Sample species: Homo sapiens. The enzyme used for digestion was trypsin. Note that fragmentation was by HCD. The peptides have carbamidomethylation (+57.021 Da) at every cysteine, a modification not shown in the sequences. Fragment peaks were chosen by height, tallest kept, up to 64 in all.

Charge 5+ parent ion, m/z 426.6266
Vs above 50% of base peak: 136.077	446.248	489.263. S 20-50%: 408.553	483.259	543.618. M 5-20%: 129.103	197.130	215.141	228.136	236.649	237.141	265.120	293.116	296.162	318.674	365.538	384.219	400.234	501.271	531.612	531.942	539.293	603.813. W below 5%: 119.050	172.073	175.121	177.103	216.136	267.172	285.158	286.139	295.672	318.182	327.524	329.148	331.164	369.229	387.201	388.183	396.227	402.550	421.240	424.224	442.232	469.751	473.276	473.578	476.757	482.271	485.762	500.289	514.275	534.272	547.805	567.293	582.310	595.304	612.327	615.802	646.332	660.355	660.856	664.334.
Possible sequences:
- SKN(+0.98)GLYEIENGRPRNPAGR (confidence 0.99)
Modifications: deamidation on N3; Formula: C89H145N31O30; Theoretical neutral mass: 2128.0774 Da; Share of listed intensity explained: 76%; Residues whose order the peaks leave open: S1-K2, G11-R12, P13-R14, P16-G18
Peak assignments:
- 136.08: imm Y
- 172.07: internal NG
- 175.12: y1
- 216.14: b2
- 265.12: internal YE-CO
- 286.14: internal N(+0.98)GL
- 293.12: internal YE
- 327.52: y9+++
- 331.16: b3
- 365.54: y10+++
- 384.22: y7++
- 388.18: b4
- 400.23: y4
- 408.55: y11+++
- 446.25: y12+++
- 473.28: a5
- 482.27: y9-NH3++
- 483.26: b5-H2O
- 489.26: y13+++
- 501.27: b5
- 514.28: y5
- 539.29: y10-NH3++
- 543.62: y14+++
- 547.81: y10++
- 603.81: y11-NH3++
- 612.33: y11++
- 660.36: y12-NH3++
- 660.86: y12-NH3++ isotope
- 664.33: b6